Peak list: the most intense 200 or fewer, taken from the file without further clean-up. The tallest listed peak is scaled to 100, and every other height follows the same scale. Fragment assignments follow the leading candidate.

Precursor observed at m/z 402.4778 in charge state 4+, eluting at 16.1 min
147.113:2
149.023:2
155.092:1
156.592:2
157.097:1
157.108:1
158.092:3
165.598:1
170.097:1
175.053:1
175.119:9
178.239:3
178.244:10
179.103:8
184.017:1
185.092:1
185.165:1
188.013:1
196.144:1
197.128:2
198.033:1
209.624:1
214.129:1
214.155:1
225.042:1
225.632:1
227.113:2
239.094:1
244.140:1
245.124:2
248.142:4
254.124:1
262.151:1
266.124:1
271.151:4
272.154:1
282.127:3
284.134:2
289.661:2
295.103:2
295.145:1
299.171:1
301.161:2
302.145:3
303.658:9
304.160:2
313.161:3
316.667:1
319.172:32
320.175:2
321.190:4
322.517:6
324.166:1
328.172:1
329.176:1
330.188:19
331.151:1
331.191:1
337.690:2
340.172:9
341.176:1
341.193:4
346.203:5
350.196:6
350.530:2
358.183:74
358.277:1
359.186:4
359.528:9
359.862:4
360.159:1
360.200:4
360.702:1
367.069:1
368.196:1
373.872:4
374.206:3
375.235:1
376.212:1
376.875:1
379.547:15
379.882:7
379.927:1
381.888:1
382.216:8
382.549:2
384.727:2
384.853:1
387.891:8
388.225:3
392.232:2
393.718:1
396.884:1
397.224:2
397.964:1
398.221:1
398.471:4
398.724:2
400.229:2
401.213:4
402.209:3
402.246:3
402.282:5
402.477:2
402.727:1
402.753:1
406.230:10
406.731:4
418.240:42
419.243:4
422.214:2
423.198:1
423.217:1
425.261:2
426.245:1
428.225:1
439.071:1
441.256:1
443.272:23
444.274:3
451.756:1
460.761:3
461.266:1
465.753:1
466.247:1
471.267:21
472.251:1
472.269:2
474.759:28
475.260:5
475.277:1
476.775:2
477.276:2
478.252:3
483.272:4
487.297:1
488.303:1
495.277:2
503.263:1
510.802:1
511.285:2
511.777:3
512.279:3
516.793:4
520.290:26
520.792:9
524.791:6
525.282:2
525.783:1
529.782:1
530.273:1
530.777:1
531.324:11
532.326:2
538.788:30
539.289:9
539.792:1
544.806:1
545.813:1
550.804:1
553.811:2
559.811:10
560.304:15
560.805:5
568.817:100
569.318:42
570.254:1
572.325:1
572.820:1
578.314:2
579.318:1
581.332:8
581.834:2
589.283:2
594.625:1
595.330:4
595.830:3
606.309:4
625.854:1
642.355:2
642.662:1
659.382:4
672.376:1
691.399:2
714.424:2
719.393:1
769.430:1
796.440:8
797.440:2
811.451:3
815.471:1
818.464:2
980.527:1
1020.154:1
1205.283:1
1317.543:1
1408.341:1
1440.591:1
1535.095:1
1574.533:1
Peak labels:
175.119: y1 +R
262.151: y2 +S
319.172: y3 +G
418.240: y4 +V
209.624: y4²⁺
531.324: y5 +I
659.382: y6 +Q
796.440: y7 +H
398.724: y7²⁺
476.775: y8²⁺ +R
520.290: y9²⁺ +S
568.817: y10²⁺ +P
379.547: y10³⁺
214.129: b2 +RG
271.151: b3 +G
358.183: b4 +S
471.267: b5 +L
811.451: b8 +PSR
406.230: b8²⁺
474.759: b9²⁺ +H
538.788: b10²⁺ +Q
359.528: b10³⁺
595.330: b11²⁺ +I
397.224: b11³⁺
157.108: y1-H2O
158.092: y1-NH3
244.140: y2-H2O
245.124: y2-NH3
301.161: y3-H2O
302.145: y3-NH3
400.229: y4-H2O
642.355: y6-NH3
321.190: y6-H2O²⁺
511.285: y9-H2O²⁺
511.777: y9-NH3²⁺
559.811: y10-H2O²⁺
560.304: y10-NH3²⁺
254.124: b3-NH3
340.172: b4-H2O
465.753: b9-H2O²⁺
466.247: b9-NH3²⁺
529.782: b10-H2O²⁺
530.273: b10-NH3²⁺
330.188: a4
443.272: a5
398.221: p-NH3⁴⁺
402.477: p⁴⁺
157.097: internal-VG
185.092: internal-PS
266.124: internal-HQ
341.193: internal-PSR
478.252: internal-PSRH
606.309: internal-PSRHQ
719.393: internal-PSRHQI
272.154: b3 isotope
320.175: y3 isotope
331.191: a4 isotope
341.176: b4-H2O isotope
359.186: b4 isotope
359.862: b10³⁺ isotope
360.200: b10³⁺ 2nd isotope
379.882: y10³⁺ isotope
402.727: p⁴⁺ isotope
406.731: b8²⁺ isotope
419.243: y4 isotope
444.274: a5 isotope
472.269: b5 isotope
475.260: b9²⁺ isotope
477.276: y8²⁺ isotope
512.279: y9-NH3²⁺ isotope
520.792: y9²⁺ isotope
530.777: b10-NH3²⁺ isotope
532.326: y5 isotope
539.289: b10²⁺ isotope
539.792: b10²⁺ 2nd isotope
560.805: y10-NH3²⁺ isotope
569.318: y10²⁺ isotope
595.830: b11²⁺ isotope
797.440: y7 isotope
Candidates, best first: {"RGGSLPSRHQIVGSR": "very high"}
Chemical formula: C66H115N27O20
Cleavages seen: 13 of 14
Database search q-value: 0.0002
Taxon: Homo sapiens
Measured neutral mass: 1605.882 Da
Order taken from the database: R1-G2

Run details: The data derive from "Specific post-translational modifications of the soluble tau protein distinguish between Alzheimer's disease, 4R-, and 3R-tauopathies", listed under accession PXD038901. The sample originates from Homo sapiens. Sample details: material: post mortem brain cortex. Proteins were cut into peptides with trypsin. These are HCD spectra acquired on Orbitrap Fusion Lumos.